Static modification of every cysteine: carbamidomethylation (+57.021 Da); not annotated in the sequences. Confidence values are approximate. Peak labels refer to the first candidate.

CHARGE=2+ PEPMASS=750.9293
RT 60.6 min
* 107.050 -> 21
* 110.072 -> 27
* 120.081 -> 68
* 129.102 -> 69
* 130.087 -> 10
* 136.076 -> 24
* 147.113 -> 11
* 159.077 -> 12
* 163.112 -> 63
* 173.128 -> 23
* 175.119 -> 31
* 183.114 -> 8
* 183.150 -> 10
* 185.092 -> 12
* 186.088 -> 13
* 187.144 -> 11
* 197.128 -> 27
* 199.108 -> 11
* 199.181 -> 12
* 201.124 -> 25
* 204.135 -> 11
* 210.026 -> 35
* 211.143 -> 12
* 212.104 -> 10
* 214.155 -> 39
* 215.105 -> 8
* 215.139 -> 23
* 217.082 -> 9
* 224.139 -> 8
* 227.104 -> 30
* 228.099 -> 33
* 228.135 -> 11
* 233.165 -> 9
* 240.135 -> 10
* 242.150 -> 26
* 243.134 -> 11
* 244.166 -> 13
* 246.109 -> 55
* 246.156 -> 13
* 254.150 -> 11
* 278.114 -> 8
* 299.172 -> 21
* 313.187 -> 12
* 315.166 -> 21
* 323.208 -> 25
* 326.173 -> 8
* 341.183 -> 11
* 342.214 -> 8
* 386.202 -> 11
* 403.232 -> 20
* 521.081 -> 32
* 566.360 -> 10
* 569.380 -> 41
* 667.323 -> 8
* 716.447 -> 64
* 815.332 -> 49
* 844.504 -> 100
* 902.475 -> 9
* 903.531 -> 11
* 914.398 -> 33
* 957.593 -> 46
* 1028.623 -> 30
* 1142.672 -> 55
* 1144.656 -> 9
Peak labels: y1 (175.119) | y2 (246.156) | y5 (569.380) | y6 (716.447) | y7 (844.504) | y8 (957.593) | y9 (1028.623) | y10 (1142.672) | b2 (159.077) | b3 (246.109) | y3-17 (342.214) | b3-18 (228.099) | b4-18 (341.183) | int(INA) (299.172) | int(ALQ) (313.187) | int(SIN) (315.166) | int(ASIN) (386.202) | Imm-F (120.081)
Peptide: SASINALQFPILAR - almost certain
Formula: C68H113N19O19
Calculated monoisotopic mass: 1499.8460 Da
Explained intensity: 42%
Cleavages seen: 10 of 13
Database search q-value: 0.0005
Order not fixed by the main ion series: S1-A2, P10-L12

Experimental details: Proteins were proteolysed with trypsin. For these measurements the instrument was Q Exactive HF and fragmentation was done by HCD.